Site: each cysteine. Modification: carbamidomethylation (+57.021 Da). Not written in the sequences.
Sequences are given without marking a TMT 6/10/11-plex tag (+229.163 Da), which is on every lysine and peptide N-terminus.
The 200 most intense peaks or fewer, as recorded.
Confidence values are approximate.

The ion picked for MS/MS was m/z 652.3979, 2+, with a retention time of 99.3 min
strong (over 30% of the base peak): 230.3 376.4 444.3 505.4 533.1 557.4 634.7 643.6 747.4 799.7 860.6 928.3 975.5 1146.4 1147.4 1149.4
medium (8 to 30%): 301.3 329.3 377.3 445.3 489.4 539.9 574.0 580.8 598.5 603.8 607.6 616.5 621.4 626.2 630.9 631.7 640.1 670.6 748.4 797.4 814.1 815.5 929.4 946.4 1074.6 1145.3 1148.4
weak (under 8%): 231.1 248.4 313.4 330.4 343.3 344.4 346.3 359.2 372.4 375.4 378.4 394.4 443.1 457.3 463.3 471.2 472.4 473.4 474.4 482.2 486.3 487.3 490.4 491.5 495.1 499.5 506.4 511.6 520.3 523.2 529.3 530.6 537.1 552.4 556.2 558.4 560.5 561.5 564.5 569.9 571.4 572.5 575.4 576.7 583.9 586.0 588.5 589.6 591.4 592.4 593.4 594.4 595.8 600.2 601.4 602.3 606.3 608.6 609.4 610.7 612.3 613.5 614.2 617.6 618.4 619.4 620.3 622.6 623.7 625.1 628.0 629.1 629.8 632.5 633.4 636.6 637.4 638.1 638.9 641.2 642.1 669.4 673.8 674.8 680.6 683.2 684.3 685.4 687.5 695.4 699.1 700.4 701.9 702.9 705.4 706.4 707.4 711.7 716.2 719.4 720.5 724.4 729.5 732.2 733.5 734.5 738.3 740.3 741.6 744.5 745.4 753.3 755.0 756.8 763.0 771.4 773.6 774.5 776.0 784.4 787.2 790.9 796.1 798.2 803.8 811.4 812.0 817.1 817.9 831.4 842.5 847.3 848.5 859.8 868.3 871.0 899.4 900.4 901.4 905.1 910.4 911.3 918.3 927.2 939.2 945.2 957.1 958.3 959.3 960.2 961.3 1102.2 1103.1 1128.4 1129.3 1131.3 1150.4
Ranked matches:
1. VDLLEEK	99%
Modifications: only the fixed ones
Molecular formula: C53[13C]8H104N10[15N]2O18
Theoretical neutral mass: 1302.7801 Da
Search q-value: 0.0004
Source protein: Epidermal growth factor-like protein 7 (EGFL7, Q9UHF1)
Protein's organism: Homo sapiens
Annotation: a_1+ = 301.3, b_1+ = 329.3, y_1+ = 376.4, y_1+ 13C = 377.3, b_2+ = 444.3, b_2+ 13C = 445.3, y_2+ = 505.4, y_2+ 13C = 506.4, b_3+ = 557.4, b_3+ 13C = 558.4, y_3-H2O+ = 616.5, y_3-H2O+ 13C = 617.6, y_3+ = 634.7, precursor-H2O++ = 643.6, b_4+ = 670.6, y_4+ = 747.4, y_4+ 13C = 748.4, b_5+ = 799.7, y_5+ = 860.6, y_6+ = 975.5

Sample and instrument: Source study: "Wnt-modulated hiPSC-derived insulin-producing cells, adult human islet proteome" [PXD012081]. The sample was obtained from Homo sapiens. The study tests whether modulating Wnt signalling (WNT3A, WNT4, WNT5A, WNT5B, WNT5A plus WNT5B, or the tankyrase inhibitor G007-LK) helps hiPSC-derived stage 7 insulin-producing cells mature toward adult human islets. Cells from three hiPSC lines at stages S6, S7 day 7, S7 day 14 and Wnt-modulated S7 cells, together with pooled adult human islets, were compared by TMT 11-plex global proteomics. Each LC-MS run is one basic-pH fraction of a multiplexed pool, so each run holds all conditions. Sample conditions: run type: fraction series; material: hiPSC-derived pancreatic endocrine cells and adult pancreatic islets (mixed in TMT pool); extract: basic pH reversed-phase peptide fraction. Proteolytic enzyme: trypsin. Instrument: Orbitrap Fusion, CID. MS2 resolution: low (0.5 m/z tolerance).